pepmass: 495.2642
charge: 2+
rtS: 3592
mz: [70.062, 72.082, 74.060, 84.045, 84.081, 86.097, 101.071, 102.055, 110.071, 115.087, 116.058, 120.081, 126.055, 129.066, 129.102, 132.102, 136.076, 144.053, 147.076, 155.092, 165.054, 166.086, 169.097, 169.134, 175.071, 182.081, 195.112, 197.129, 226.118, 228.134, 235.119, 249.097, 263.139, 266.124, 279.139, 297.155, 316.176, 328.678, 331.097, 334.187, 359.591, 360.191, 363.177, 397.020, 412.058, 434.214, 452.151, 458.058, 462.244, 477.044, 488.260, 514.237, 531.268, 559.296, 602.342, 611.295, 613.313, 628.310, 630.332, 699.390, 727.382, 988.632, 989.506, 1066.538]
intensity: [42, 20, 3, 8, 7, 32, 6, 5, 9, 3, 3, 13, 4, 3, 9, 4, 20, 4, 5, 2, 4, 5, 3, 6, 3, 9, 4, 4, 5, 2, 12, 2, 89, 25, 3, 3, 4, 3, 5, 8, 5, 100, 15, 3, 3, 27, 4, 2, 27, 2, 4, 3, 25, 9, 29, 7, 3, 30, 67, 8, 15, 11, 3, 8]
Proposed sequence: no confident match

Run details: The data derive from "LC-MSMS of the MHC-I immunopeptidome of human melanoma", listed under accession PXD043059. The material is from Homo sapiens. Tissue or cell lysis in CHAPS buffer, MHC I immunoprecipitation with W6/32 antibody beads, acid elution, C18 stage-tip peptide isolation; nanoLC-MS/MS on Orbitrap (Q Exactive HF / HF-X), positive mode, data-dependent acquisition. The sample: extract: MHC class I immunoprecipitated peptides. Data were acquired on peptides that had not been treated with a protease.